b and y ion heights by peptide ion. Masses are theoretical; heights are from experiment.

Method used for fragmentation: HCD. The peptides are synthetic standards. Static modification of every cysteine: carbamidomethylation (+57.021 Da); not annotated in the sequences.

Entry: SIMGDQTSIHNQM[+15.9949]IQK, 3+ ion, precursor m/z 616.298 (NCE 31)
1215.6150, 3% y10
1114.5674, 7% y9
1027.5353, 2% y8
914.4512, 23% y7
823.8849, 100% y14 2+
777.3923, 10% y6
758.3646, 68% y13 2+
729.8539, 12% y12 2+
672.3405, 10% y11 2+
663.3494, 7% y5
608.3112, 11% y10 2+
557.7873, 6% y9 2+
535.2908, 3% y4
457.7293, 3% y7 2+
388.2554, 2% y3
275.1714, 9% y2
201.1234, 58% b2
147.1128, 12% y1

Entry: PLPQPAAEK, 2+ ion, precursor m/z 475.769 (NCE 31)
853.4778, 6% y8
740.3937, 100% y7
643.3409, 5% y6
515.2824, 82% y5
427.2425, 5% y8 2+
418.2296, 4% y4
370.7005, 73% y7 2+
347.1925, 5% y3
258.1448, 3% y5 2+
211.1441, 39% b2
147.1128, 22% y1

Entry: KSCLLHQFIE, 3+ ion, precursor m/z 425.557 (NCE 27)
1014.5189, 4% b8
867.4506, 5% b7
739.3920, 18% b6
602.3331, 3% b5
564.3051, 8% b9 2+
507.7631, 68% b8 2+
489.2490, 2% b4
434.2289, 100% b7 2+
408.2129, 1% y3
376.1649, 1% b3
370.1996, 9% b6 2+
261.1445, 3% y2
148.0604, 84% y1

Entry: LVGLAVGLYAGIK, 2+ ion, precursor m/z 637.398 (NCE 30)
1160.7037, 4% y12
1061.6354, 100% y11
1004.6139, 8% y10
891.5298, 71% y9
820.4927, 49% y8
721.4243, 66% y7
664.4028, 7% y6
553.3708, 2% b6
551.3188, 12% y5
454.3024, 12% b5
388.2554, 10% y4
383.2653, 7% b4
317.2183, 8% y3
270.1812, 45% b3
260.1969, 4% y2
213.1598, 38% b2
147.1128, 6% y1

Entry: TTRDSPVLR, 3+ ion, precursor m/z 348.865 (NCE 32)
686.3832, 9% y6
571.3562, 11% y5
561.2627, 54% b5
484.3242, 40% y4
474.2307, 19% b4
472.2696, 36% y8 2+
421.7458, 10% y7 2+
387.2714, 62% y3
359.2037, 4% b3
329.6614, 3% b6 2+
288.2030, 90% y2
242.6657, 11% y4 2+
203.1026, 3% b2
175.1190, 100% y1

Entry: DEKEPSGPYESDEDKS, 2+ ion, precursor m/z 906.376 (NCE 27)
1578.6078, 1% b14
1463.5809, 2% b13
1439.5809, 4% y13
1334.5383, 5% b12
1310.5383, 69% y12
1219.5114, 2% b11
1213.4855, 4% y11
1132.4794, 7% b10
1126.4535, 10% y10
1069.4320, 8% y9
1003.4367, 4% b9
972.3793, 1% y8
853.8550, 12% b15 2+
848.8629, 37% y15 2+
840.3734, 4% b8
809.3159, 7% y7
789.8076, 2% b14 2+
784.3416, 31% y14 2+
743.3206, 5% b7
732.2941, 1% b13 2+
720.2941, 3% y13 2+
686.2991, 6% b6
680.2733, 14% y6
655.7728, 6% y12 2+
599.2672, 3% b5
593.2413, 4% y5
502.2220, 100% b9 2+
502.2144, 100% b4
478.2144, 8% y4
373.1718, 26% b3
349.1718, 10% y3
245.0768, 4% b2
234.1448, 15% y2

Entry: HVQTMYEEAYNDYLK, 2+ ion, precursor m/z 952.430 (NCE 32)
1667.7257, 19% y13
1644.6635, 2% b13
1539.6672, 15% y12
1481.6002, 7% b12
1438.6195, 9% y11
1307.5790, 15% y10
1252.5303, 6% b10
1144.5157, 8% y9
1089.4669, 21% b9
1018.4299, 14% b8
1015.4731, 7% y8
889.3873, 11% b7
886.4305, 14% y7
815.3934, 11% y6
760.3447, 9% b6
741.3037, 8% b12 2+
652.3301, 14% y5
597.2814, 13% b5
545.2371, 5% b9 2+
538.2871, 8% y4
509.7186, 4% b8 2+
466.2408, 10% b4
423.2602, 17% y3
365.1932, 11% b3
260.1969, 17% y2
237.1346, 100% b2
147.1128, 18% y1

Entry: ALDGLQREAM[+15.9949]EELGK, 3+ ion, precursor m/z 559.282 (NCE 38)
1230.5784, 2% b11
1206.5784, 2% y10
1078.5198, 1% y9
922.4186, 2% y8
883.4632, 1% b8
802.9011, 3% y14 2+
793.3760, 3% y7
746.3590, 32% y13 2+
722.3389, 3% y6
688.8456, 23% y12 2+
660.3348, 3% y11 2+
603.7928, 7% y10 2+
575.3035, 6% y5
551.2715, 2% b10 2+
539.7635, 3% y9 2+
446.2609, 12% y4
361.6731, 1% y6 2+
357.1768, 3% b4
317.2183, 46% y3
300.1554, 6% b3
204.1343, 100% y2
185.1284, 43% b2
159.1128, 1% y3 2+
147.1128, 32% y1

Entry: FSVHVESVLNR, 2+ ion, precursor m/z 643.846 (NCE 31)
1139.6167, 1% y10
1112.5735, 1% b10
1052.5847, 5% y9
998.5306, 1% b9
953.5163, 34% y8
885.4465, 2% b8
816.4574, 79% y7
786.3781, 2% b7
717.3890, 78% y6
699.3461, 6% b6
588.3464, 24% y5
570.3120, 28% y10 2+
570.3035, 28% b5
526.7960, 19% y9 2+
501.3144, 4% y4
477.2618, 100% y8 2+
471.2350, 28% b4
402.2459, 6% y3
289.1619, 3% y2
235.1077, 10% b2
175.1190, 8% y1

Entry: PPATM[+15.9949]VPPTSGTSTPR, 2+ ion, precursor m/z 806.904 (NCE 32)
1418.6945, 2% y14
1347.6573, 2% y13
1246.6096, 2% y12
1099.5742, 9% y11
1000.5058, 93% y10
903.4531, 8% y9
807.4069, 100% b8
806.4003, 1% y8
758.3772, 6% y15 2+
710.3542, 1% b7
705.3526, 2% y7
618.3206, 1% y6
613.3014, 14% b6
514.2330, 9% b5
500.7565, 11% y10 2+
373.2194, 1% y3
367.1976, 7% b4
272.1717, 3% y2
266.1499, 7% b3
195.1128, 3% b2

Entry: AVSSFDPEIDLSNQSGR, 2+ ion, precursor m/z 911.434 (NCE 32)
1651.7559, 4% y15
1564.7238, 2% y14
1477.6918, 5% y13
1330.6233, 21% y12
1215.5964, 100% y11
1118.5437, 7% y10
1061.4786, 1% b10
989.5010, 18% y9
946.4517, 1% b9
876.4170, 35% y8
833.3676, 2% b8
761.3900, 25% y7
648.3060, 21% y6
608.3018, 17% y11 2+
607.2722, 6% b6
561.2739, 9% y5
495.2542, 1% y9 2+
492.2453, 2% b5
447.2310, 6% y4
345.1768, 3% b4
319.1725, 7% y3
258.1448, 9% b3
232.1404, 4% y2
175.1190, 8% y1
171.1128, 29% b2

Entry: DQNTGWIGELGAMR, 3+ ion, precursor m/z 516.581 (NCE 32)
1001.4323, 2% b9
872.3897, 1% b8
846.4502, 6% y8
733.3661, 61% y7
702.2842, 16% b6
676.3447, 12% y6
547.3021, 47% y5
545.2791, 2% y10 2+
434.2180, 100% y4
377.1966, 10% y3
306.1594, 7% y2
274.1547, 5% y5 2+
244.0928, 7% b2
175.1190, 12% y1

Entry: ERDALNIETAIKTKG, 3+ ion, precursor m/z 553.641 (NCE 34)
1226.6376, 1% b11
1113.5535, 2% b10
1042.5164, 1% b9
960.5724, 2% y9
941.4687, 8% b8
847.4883, 14% y8
812.4261, 19% b7
718.4457, 28% y7
699.3420, 100% b6
617.3981, 13% y6
585.2991, 29% b5
546.3610, 13% y5
521.7618, 1% b9 2+
480.7899, 1% y9 2+
472.2150, 20% b4
471.2380, 1% b8 2+
433.2769, 19% y4
424.2478, 3% y8 2+
406.7167, 5% b7 2+
401.1779, 3% b3
359.7265, 9% y7 2+
350.1747, 9% b6 2+
309.2027, 3% y6 2+
305.1819, 11% y3
293.1532, 1% b5 2+
286.1510, 1% b2
273.6841, 1% y5 2+
236.6112, 1% b4 2+
204.1343, 6% y2
201.0926, 1% b3 2+

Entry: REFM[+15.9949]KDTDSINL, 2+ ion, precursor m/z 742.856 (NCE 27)
1239.5674, 48% b10
1126.4834, 17% b9
1039.4513, 33% b8
924.4244, 8% b7
905.4575, 5% y8
823.3767, 22% b6
708.3497, 11% b5
677.3088, 100% b11 2+
662.3356, 4% y6
620.2874, 60% b10 2+
580.2548, 27% b4
563.7453, 23% b9 2+
520.2293, 30% b8 2+
462.7158, 8% b7 2+
446.2609, 4% y4
433.2194, 9% b3
412.1920, 4% b6 2+
359.2289, 6% y3
286.1510, 5% b2
246.1448, 53% y2
132.1019, 3% y1